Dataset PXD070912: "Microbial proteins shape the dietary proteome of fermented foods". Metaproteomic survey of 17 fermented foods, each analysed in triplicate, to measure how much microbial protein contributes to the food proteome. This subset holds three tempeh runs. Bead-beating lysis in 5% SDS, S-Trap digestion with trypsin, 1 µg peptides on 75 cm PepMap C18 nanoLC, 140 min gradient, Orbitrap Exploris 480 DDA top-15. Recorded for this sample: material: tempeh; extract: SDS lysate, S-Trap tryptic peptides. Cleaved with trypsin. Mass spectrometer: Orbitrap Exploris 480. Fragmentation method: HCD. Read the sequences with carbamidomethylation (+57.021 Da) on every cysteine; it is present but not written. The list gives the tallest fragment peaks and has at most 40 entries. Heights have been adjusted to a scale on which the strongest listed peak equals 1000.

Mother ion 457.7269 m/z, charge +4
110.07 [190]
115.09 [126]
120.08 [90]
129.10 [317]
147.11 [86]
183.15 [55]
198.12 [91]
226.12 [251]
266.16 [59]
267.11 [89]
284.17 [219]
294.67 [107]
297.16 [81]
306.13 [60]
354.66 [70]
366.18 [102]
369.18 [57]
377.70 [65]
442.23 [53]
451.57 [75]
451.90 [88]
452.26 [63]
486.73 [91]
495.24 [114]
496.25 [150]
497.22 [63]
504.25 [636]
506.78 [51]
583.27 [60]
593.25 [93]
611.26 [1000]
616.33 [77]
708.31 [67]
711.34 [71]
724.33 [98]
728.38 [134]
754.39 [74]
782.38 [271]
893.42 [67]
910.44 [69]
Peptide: EHVMNPLPQATNPDHK
P(correct): 99%
Modified residues: none; Cleavages seen: 12 of 15; Neutral mass: 1826.878 Da
Peak labels: H immonium at 110.07 | y1-H2O at 129.10 | y1 at 147.11 | PQ-CO internal at 198.12 | PQ internal at 226.12 | y2-H2O at 266.16 | b2 at 267.11 | y2 at 284.17 | PQA internal at 297.16 | b5²⁺ at 306.13 | b6²⁺ at 354.66 | b3 at 366.18 | y9-H2O²⁺ at 495.24 | y4 at 496.25 | b4 at 497.22 | y9²⁺ at 504.25 | a5 at 583.27 | b5-H2O at 593.25 | b5 at 611.26 | b6 at 708.31 | y6 at 711.34 | y7 at 782.38 | y8-NH3 at 893.42 | y8 at 910.44